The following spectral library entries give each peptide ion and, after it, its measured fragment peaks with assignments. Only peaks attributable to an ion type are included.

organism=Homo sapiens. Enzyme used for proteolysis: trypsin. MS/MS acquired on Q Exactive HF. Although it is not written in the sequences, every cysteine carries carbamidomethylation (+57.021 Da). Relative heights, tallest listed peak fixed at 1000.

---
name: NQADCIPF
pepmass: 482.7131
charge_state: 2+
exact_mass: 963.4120
Mz: [120.081,133.043,166.086,200.103,215.114,226.082,243.109,263.139,276.065,297.119,314.146,315.129,347.102,411.162,412.146,429.173,561.208,572.178,589.204,685.263]
ab: [51,57,29,14,13,106,281,1000,38,50,102,31,76,20,56,103,12,25,51,12]
label: ["imm(F)","imm(C(cam))","y1","int. QA","a2","b2-NH3","b2","y2","int. DC","b3-NH3","b3","int. QAD","int. ADC","b4-H2O","b4-NH3","b4","a5","b5-NH3","b5","b6-NH3"]
Reliability: 99%

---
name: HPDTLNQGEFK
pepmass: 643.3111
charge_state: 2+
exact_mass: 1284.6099
Mz: [110.072,120.081,129.102,130.086,147.113,185.092,213.087,235.119,276.171,294.181,314.134,332.135,405.211,427.219,429.172,451.194,480.244,546.266,564.279,565.777,566.276,574.780,590.293,591.279,608.304,634.307,660.308,669.320,678.322,705.318,722.346,835.434,845.385,863.398,918.469,936.476,974.435,992.448,1034.481,1051.505,1148.559]
ab: [1000,235,288,158,212,54,92,443,27,278,72,190,37,22,22,22,93,45,21,21,21,58,20,51,51,177,23,20,24,28,118,77,26,24,21,158,180,90,53,191,299]
label: ["imm(H)","imm(F)","y1-H2O","y1-NH3","y1","int. PD-CO","int. PD","b2","y2-H2O","y2","int. PDT","b3-H2O","y3-H2O","int. PDTL","int. NQGE","b4","y4","b5-H2O","b5","y10-H2O++","y10-H2O++ 13C","y10++","y5-H2O","y5-NH3","y5","prec-H2O++","b6-H2O","int. PDTLNQ","b6","y6-NH3","y6","y7","b8-H2O","b8","y8-H2O","y8","b9-H2O","b9","y9-NH3","y9","y10"]
Reliability: 99%

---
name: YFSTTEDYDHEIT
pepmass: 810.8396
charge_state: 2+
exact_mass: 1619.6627
Mz: [110.072,120.066,120.081,136.076,171.077,189.087,203.103,207.113,215.139,235.108,253.093,267.109,283.145,311.139,362.184,380.161,380.193,382.136,398.172,416.157,495.220,499.252,531.184,545.200,614.276,777.341,892.374,1003.400,1021.410,1104.442,1122.458,1223.503,1292.521,1310.541]
ab: [97,30,430,1000,30,20,19,23,22,42,36,100,959,249,24,45,35,63,49,28,32,102,21,58,39,27,36,52,25,41,55,41,26,130]
label: ["imm(H)","y1","imm(F)","imm(Y)","int. ST-H2O","int. ST","int. TT","int. FS-CO","y2-H2O","int. FS","int. DH","int. HE","a2","b2","int. HEI-H2O","b3-H2O","int. HEI","int. DHE","b3","int. YDH","int. DHEI","y4","int. DYDH","int. YDHE","y5","y6","y7","y8-H2O","y8","y9-H2O","y9","y10","y11-H2O","y11"]
Reliability: 99%

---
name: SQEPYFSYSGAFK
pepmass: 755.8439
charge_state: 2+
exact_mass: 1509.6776
Mz: [120.081,129.102,130.086,136.076,199.071,216.098,227.103,233.129,261.123,294.181,328.114,345.140,408.192,422.240,509.272,759.370,906.434,1069.500,1166.554]
ab: [824,630,84,928,120,1000,83,104,130,132,119,136,109,128,94,435,299,138,533]
label: ["imm(F)","y1-H2O","y1-NH3","imm(Y)","b2-NH3","b2","int. EP","int. PY-CO","int. PY","y2","b3-NH3","b3","int. PYF","y4","y5","y7","y8","y9","y10"]
Reliability: 99%